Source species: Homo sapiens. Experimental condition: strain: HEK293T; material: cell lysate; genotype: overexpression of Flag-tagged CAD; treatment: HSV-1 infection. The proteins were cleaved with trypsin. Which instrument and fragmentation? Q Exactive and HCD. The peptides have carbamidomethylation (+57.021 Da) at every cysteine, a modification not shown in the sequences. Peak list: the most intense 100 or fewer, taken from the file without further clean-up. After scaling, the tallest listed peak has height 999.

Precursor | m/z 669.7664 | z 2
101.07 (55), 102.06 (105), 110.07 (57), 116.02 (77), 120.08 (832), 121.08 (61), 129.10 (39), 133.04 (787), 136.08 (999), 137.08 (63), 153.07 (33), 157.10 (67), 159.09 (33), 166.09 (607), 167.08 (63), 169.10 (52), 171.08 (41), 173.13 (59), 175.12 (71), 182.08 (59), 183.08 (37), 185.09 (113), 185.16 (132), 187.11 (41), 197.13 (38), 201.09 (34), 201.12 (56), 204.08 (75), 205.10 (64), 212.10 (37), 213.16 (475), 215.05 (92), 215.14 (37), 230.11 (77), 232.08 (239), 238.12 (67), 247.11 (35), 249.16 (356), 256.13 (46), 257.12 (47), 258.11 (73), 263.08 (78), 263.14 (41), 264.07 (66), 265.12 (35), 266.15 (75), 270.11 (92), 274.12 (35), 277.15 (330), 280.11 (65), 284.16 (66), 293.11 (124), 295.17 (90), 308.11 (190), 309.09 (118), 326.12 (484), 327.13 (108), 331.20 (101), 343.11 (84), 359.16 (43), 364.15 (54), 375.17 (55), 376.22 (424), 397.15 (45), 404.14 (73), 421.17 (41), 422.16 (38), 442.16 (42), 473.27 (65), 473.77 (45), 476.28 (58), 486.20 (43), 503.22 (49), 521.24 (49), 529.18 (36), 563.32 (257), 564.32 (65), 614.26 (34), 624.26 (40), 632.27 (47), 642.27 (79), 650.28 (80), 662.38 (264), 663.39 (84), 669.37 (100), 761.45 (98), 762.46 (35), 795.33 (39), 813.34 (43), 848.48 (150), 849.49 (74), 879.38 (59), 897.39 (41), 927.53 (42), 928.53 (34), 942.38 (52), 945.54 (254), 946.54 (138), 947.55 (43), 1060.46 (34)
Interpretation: FGSTQEYEACF
Posterior probability: 0.99
Mods: only the fixed ones
Theoretical neutral mass: 1337.5234 Da
Error: -3.9 ppm
Matched intensity: 42%
Cleavages seen: 7 of 10
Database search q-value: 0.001
Protein's organism: Homo sapiens
Peak labels:
ion	m/z
immonium Q	101.07
immonium E	102.06
immonium F	120.08
immonium F isotope	121.08
immonium C(cam)	133.04
immonium Y	136.08
immonium Y isotope	137.08
y1	166.09
b2	205.10
b3-H2O	274.12
y2-H2O	308.11
y2	326.12
int TQE	359.16
int YEA	364.15
b4-H2O	375.17
y3	397.15
int EYE-H2O	404.14
int QEY	421.17
int EYE	422.16
b5	521.24
b6-H2O	632.27
b6	650.28
b7-H2O	795.33
b7	813.34
b8	942.38